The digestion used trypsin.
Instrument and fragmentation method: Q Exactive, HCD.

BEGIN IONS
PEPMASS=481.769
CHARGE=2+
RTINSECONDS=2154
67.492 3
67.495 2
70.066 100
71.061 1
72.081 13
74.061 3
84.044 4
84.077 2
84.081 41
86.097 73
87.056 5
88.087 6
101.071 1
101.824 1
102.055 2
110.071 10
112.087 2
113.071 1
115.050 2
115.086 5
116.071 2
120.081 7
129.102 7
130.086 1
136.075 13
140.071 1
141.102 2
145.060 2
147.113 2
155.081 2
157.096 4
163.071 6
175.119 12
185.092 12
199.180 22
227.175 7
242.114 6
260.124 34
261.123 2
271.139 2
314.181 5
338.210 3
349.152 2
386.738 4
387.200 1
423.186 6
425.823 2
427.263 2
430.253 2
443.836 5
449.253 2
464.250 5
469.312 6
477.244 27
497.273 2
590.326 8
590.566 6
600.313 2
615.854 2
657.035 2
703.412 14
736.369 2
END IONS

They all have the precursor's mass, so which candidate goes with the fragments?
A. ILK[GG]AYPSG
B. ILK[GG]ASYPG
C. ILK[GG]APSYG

A. b and y ions that find a matching peak: 6 for A, 4 for B and 4 for C.

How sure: almost certain, 99%
Peak assignments:
70.066 imm P
86.097 imm L/I
136.075 imm Y
145.060 y2-H2O
157.096 internal PS-CO
163.071 y2
185.092 internal PS
199.180 a2
227.175 b2
242.114 y3-H2O
260.124 y3
261.123 internal YP
314.181 internal K[GG]A
423.186 y4
427.263 internal LK[GG]A
469.312 b3
477.244 internal K[GG]AY
590.326 internal LK[GG]AY
703.412 b5